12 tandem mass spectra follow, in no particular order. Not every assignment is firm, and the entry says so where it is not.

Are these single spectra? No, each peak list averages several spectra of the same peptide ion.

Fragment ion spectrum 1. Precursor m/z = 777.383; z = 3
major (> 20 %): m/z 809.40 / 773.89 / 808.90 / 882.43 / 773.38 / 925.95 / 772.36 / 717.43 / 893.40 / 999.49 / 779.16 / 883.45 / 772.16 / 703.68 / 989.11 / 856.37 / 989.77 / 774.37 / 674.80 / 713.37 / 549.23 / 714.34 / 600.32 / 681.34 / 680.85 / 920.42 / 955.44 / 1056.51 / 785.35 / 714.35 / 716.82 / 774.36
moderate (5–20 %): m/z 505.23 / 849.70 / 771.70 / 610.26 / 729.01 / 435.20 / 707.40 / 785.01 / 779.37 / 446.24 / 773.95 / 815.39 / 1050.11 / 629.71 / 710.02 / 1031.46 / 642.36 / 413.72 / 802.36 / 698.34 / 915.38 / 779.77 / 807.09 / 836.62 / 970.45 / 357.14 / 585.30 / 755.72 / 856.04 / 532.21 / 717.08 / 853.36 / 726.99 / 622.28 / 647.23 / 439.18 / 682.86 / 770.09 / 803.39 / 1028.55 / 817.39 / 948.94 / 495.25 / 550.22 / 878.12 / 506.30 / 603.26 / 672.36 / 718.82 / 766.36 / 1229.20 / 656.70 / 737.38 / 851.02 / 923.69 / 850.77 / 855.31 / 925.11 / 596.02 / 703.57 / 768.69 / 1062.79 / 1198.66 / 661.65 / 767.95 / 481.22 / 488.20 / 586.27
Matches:
* FGQFSFAGGAYSQEHPLFLAR (prob. 0.90)
Ions assigned: y4 = 506.30; y11^2 = 680.85; y14^2 +GGA = 773.38; y15^2 +A = 808.90; y16^2 +F = 882.43; y17^2 +S = 925.95; y18^2 +F = 999.49; b7 = 785.35; b10 +GGA = 970.45; b16^2 = 856.37; b5-18 = 549.23; b5-17 = 550.22; precursor-17^3 = 771.70; y11^2 isotope = 681.34; y14^2 isotope = 773.89; y15^2 isotope = 809.40

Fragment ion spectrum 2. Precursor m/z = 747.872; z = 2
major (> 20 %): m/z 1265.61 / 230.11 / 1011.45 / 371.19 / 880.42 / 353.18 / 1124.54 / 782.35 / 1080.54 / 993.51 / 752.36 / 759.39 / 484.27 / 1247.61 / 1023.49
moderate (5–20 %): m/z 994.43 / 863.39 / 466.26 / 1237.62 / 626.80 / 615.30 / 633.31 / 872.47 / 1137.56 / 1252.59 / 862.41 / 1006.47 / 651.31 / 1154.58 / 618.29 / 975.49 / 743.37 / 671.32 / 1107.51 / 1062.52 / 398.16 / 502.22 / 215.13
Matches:
* EIQIMQHLSGQPN (prob. 0.99)
Ions assigned: y2 +PN = 230.11; y5 +SGQ = 502.22; y7 +HL = 752.36; y9 +MQ = 1011.45; y10 +I = 1124.54; y11 +Q = 1252.59; y11^2 = 626.80; b3 +EIQ = 371.19; b4 +I = 484.27; b5 +M = 615.30; b6 +Q = 743.37; b7 +H = 880.42; b8 +L = 993.51; b9 +S = 1080.54; b10 +G = 1137.56; b11 +Q = 1265.61; b11^2 = 633.31; y4-17 = 398.16; y9-17 = 994.43; y10-17 = 1107.51; y11-17^2 = 618.29; b3-18 = 353.18; b4-18 = 466.26; b7-18 = 862.41; b7-17 = 863.39; b8-18 = 975.49; b9-18 = 1062.52; b11-18 = 1247.61; a2 = 215.13; a11 = 1237.62

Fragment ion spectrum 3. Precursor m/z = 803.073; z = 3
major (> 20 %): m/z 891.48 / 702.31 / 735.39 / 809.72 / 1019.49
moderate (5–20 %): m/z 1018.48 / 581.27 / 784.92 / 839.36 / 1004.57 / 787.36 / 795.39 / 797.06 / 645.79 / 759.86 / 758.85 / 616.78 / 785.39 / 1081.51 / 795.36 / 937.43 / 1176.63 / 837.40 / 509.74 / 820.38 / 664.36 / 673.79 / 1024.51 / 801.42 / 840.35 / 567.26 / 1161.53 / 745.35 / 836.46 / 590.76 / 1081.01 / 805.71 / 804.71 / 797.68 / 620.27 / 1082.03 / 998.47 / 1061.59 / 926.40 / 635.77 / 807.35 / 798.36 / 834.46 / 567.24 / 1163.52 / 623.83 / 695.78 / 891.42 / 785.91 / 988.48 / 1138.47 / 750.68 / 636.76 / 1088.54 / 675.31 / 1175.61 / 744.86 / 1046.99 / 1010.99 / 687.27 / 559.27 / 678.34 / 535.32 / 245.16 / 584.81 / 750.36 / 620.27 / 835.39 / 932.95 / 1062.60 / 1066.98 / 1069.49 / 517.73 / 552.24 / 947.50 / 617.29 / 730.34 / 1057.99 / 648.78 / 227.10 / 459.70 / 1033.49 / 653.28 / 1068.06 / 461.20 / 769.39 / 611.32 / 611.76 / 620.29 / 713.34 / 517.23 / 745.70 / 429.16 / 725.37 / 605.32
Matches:
* FVDPAHGDPPGAAGGGIGVAEFLGAK (prob. 0.99)
Ions assigned: y5 = 535.32; y6 +E = 664.36; y7 +A = 735.39; y8 +V = 834.46; y9 +G = 891.48; y10 +I = 1004.57; y11 +G = 1061.59; y13 +GG = 1175.61; y14^2 +A = 623.83; y18^2 = 784.92; y24^2 = 1081.01; b8 = 839.36; b10 +PP = 1033.49; b10^2 = 517.23; b12 +GA = 1161.53; b12^2 = 581.27; b13^2 +A = 616.78; b15^2 +GG = 673.79; b16^2 +G = 702.31; b17^2 +I = 758.85; b18^2 +G = 787.36; b23^2 = 1066.98; b9-18^2 = 459.70; b23-18^2 = 1057.99; precursor-18^3 = 797.06; b10^2 isotope = 517.73; b13^2 isotope = 617.29; b8 isotope = 840.35; y11 isotope = 1062.60; y24^2 isotope = 1081.51; y24^2 2nd isotope = 1082.03

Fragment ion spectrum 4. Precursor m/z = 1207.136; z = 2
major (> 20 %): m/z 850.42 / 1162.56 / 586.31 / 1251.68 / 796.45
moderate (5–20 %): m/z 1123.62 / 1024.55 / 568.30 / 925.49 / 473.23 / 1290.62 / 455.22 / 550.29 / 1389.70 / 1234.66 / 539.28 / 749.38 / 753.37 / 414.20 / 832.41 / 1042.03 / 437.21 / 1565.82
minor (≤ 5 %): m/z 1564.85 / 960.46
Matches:
* GQSTVLPIEVVQPSGAPPELTFF (prob. 0.90)
Ions assigned: y3 +TFF = 414.20; y6 +PEL = 753.37; y7 +P = 850.42; y11 = 1162.56; y12 +Q = 1290.62; y13 +V = 1389.70; b5 = 473.23; b6 +L = 586.31; b8 +PI = 796.45; b9 +E = 925.49; b10 +V = 1024.55; b11 +V = 1123.62; b12 +Q = 1251.68; y7-18 = 832.41; y9-18 = 960.46; b5-18 = 455.22; b6-18 = 568.30; b12-17 = 1234.66

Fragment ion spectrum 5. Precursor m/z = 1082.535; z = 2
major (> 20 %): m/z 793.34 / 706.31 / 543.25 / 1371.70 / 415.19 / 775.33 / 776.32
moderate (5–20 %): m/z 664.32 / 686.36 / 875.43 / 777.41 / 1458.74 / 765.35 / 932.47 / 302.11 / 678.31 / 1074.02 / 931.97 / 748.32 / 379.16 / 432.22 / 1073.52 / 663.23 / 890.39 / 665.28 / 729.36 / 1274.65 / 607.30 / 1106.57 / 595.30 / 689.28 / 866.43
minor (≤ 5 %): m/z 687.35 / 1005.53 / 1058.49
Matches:
* DWLQYSPPATEVLGSEMIK (prob. 0.99)
Ions assigned: y5 = 607.30; y6 +G = 664.32; y7 +L = 777.41; y9 +EV = 1005.53; y10 +T = 1106.57; y12 +PA = 1274.65; y13 +P = 1371.70; y13^2 = 686.36; y14 +S = 1458.74; y16^2 +QY = 875.43; y17^2 +L = 931.97; b2 +DW = 302.11; b3 +L = 415.19; b4 +Q = 543.25; b5 +Y = 706.31; b6 +S = 793.34; b7 +P = 890.39; y16-18^2 = 866.43; b5-17 = 689.28; b6-18 = 775.33; b6-17 = 776.32; a5 = 678.31; a6 = 765.35; precursor-18^2 = 1073.52; internal QYS = 379.16; internal PPATEV = 595.30; y17^2 isotope = 932.47; precursor-18^2 isotope = 1074.02

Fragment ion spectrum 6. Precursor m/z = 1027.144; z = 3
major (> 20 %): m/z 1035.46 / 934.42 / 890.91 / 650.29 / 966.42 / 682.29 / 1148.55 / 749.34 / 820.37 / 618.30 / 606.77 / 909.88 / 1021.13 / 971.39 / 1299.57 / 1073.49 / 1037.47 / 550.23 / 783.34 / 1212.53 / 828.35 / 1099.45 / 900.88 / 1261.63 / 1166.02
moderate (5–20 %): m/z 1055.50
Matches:
* GHQDMITGMQLSPDGSYLLTNAMDNELK (prob. 0.99)
Ions assigned: y5 = 618.30; y6 +M = 749.34; y7 +A = 820.37; y8 +N = 934.42; y9 +T = 1035.46; y10 +L = 1148.55; y11 +L = 1261.63; y16^2 = 890.91; b6 = 682.29; b7 +T = 783.34; b9 +GM = 971.39; b10 +Q = 1099.45; b10^2 = 550.23; b11 +L = 1212.53; b11^2 = 606.77; b12 +S = 1299.57; b12^2 = 650.29; b16^2 = 828.35; b17^2 +Y = 909.88; b18^2 +L = 966.42; b20^2 +LT = 1073.49; b22^2 +NA = 1166.02; b17-18^2 = 900.88; precursor-18^3 = 1021.13

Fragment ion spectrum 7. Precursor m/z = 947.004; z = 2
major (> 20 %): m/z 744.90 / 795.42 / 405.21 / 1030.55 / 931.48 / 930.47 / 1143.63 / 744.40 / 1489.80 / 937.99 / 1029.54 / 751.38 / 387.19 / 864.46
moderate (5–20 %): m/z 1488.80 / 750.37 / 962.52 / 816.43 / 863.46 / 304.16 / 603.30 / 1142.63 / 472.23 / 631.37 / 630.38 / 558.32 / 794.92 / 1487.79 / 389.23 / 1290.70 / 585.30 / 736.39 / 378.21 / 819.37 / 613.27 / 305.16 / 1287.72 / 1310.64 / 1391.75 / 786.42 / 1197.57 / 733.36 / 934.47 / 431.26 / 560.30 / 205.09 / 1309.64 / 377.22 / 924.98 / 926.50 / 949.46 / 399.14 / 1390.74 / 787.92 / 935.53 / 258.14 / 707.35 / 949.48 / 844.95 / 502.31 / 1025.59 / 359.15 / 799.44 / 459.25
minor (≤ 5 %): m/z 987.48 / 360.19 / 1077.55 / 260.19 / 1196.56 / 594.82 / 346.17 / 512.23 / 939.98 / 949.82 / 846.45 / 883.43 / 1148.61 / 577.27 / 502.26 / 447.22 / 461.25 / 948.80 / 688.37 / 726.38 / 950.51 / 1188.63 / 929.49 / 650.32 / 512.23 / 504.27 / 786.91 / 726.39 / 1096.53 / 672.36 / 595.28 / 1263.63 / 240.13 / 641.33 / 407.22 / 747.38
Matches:
* FGVTPTFLVN[Deamidated]ADQIEIK (prob. 0.99)
Ions assigned: y2 +IK = 260.19; y3 +E = 389.23; y4 +I = 502.31; y5 +Q = 630.38; y7 +AD = 816.43; y8 +N[Deamidated] = 931.48; y9 +V = 1030.55; y10 +L = 1143.63; y11 +F = 1290.70; y12 +T = 1391.75; y13 +P = 1488.80; y13^2 = 744.90; y14^2 +T = 795.42; y15^2 +V = 844.95; b2 +FG = 205.09; b3 +V = 304.16; b4 +T = 405.21; b5 +P = 502.26; b6 +T = 603.30; b7 +F = 750.37; b8 +L = 863.46; b9 +V = 962.52; b10 +N[Deamidated] = 1077.55; b11 +A = 1148.61; b12 +D = 1263.63; y7-17 = 799.44; y13-17^2 = 736.39; y14-18^2 = 786.42; y14-17^2 = 786.91; y16-18^2 = 864.46; b4-18 = 387.19; b6-18 = 585.30; b14-17 = 1487.79; a4 = 377.22; precursor-18^2 = 937.99; internal GVT-18 = 240.13; internal GVT = 258.14; internal PTF = 346.17; internal TPTF = 447.22; internal PTFL = 459.25; internal PTFLV = 558.32; y13 isotope = 1489.80

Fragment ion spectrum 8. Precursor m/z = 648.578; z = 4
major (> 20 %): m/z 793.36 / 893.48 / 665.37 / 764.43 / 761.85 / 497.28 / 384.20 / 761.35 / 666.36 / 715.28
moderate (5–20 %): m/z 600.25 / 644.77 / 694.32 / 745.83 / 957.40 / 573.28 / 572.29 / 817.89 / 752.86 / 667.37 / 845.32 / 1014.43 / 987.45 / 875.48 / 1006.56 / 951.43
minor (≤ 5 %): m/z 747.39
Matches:
* FVHLPAVELPTVHHGLEDFM[Oxidation]MR (prob. 0.50)
* FVHLPAVELPTVHHGLEDFMM[Oxidation]R (prob. 0.45)
The site of the modification is ambiguous.
Ions assigned, assuming the first: y4 = 600.25; y5 +D = 715.28; y7 +LE = 957.40; y8 +G = 1014.43; y10^2 +HH = 644.77; y11^2 +V = 694.32; y13^2 +PT = 793.36; b3 +FVH = 384.20; b4 +L = 497.28; b6 +PA = 665.37; b7 +V = 764.43; b8 +E = 893.48; b9 +L = 1006.56; y13-64^2 = 761.35; b8-18 = 875.48; internal PTVHH = 572.29; y13-64^2 isotope = 761.85

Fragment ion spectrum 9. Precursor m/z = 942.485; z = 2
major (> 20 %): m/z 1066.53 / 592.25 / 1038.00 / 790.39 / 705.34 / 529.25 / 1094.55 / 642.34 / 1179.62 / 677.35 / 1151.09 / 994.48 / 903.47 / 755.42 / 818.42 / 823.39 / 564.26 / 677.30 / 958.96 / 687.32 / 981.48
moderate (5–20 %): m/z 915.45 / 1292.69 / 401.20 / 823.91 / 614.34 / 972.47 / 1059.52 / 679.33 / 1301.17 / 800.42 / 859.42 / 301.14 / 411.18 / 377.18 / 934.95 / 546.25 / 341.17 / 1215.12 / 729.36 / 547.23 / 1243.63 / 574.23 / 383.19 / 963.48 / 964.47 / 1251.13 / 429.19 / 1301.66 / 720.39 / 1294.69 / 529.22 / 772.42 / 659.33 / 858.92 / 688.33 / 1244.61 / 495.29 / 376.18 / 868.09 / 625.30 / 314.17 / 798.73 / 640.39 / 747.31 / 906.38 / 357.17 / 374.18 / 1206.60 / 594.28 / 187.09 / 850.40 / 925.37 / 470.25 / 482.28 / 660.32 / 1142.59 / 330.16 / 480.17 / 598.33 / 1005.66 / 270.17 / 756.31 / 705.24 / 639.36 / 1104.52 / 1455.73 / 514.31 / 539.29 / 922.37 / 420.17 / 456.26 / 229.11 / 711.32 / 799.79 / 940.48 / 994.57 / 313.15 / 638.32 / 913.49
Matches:
* ELADYIIYIIDVSGGDK (prob. 0.99)
Ions assigned: y4 = 376.18; y7 +DVS = 677.30; y8 +I = 790.39; y9 +I = 903.47; y10 +Y = 1066.53; y11 +I = 1179.62; y12 +I = 1292.69; y13 +Y = 1455.73; b3 +ELA = 314.17; b4 +D = 429.19; b5 +Y = 592.25; b6 +I = 705.34; b7 +I = 818.42; b8 +Y = 981.48; b9 +I = 1094.55; y3-18 = 301.14; b4-18 = 411.18; b5-18 = 574.23; b6-18 = 687.32; b7-18 = 800.42; b8-18 = 963.48; a4 = 401.20; a5 = 564.26; a6 = 677.35; internal ID = 229.11; b6-18 isotope = 688.33; b8-18 isotope = 964.47

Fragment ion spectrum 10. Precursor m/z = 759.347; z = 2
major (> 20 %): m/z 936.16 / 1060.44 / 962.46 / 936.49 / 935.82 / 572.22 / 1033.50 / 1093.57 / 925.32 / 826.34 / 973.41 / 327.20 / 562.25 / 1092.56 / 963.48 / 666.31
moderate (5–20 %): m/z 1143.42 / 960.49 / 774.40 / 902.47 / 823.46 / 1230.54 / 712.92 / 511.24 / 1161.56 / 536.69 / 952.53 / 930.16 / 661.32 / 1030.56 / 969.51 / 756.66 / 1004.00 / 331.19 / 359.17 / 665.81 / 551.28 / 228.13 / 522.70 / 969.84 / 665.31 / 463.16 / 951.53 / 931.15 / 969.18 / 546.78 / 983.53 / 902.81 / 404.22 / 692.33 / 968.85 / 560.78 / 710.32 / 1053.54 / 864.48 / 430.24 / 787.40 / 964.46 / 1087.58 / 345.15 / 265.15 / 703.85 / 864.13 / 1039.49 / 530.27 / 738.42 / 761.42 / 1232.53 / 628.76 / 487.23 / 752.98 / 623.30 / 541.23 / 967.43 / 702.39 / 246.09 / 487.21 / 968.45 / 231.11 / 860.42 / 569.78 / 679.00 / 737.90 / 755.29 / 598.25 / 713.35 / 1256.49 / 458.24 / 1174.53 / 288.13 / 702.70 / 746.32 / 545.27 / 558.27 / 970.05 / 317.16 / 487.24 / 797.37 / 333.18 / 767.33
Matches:
* GMVGLSFC[Carbamidomethyl]DFAGTR (prob. 0.99)
Ions assigned: y3 +GTR = 333.18; y4 +A = 404.22; y5 +F = 551.28; y6 +D = 666.31; y7 +C[Carbamidomethyl] = 826.34; y8 +F = 973.41; y8^2 = 487.21; y9 +S = 1060.44; y11 +GL = 1230.54; y12^2 +V = 665.31; b3 +GMV = 288.13; b4 +G = 345.15; b5 +L = 458.24; b6 +S = 545.27; b7 +F = 692.33; a4 = 317.16; a5 = 430.24; y12^2 isotope = 665.81

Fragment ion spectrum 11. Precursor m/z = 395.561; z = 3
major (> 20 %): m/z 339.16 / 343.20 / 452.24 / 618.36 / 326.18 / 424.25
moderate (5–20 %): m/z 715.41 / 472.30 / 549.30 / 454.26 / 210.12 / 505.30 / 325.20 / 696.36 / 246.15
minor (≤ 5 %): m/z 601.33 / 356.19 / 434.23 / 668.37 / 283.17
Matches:
* ENLLPFLPNK (prob. 0.60)
Ions assigned: y5 = 618.36; y6 +P = 715.41; y4-17 = 454.26; y5-17 = 601.33; b3-18 = 339.16; b4-18 = 452.24; b5-18 = 549.30; b6-18 = 696.36

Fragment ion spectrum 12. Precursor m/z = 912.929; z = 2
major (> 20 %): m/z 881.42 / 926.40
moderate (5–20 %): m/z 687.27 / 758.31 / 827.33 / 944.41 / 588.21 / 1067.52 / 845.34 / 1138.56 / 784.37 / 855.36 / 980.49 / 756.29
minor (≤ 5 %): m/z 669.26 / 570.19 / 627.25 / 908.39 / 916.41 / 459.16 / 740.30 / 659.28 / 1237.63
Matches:
* EEEAEVASVPPPQDAEK (prob. 0.99)
Ions assigned: y7 = 784.37; y8 +P = 881.42; y9 +V = 980.49; y10 +S = 1067.52; y11 +A = 1138.56; y12 +V = 1237.63; b4 = 459.16; b5 +E = 588.21; b6 +V = 687.27; b7 +A = 758.31; b8 +S = 845.34; b9 +V = 944.41; b5-18 = 570.19; b6-18 = 669.26; b7-18 = 740.30; b8-18 = 827.33; b9-18 = 926.40; a6 = 659.28; a9 = 916.41

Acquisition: Organism: Zea mays. Fragmentation was done with CID.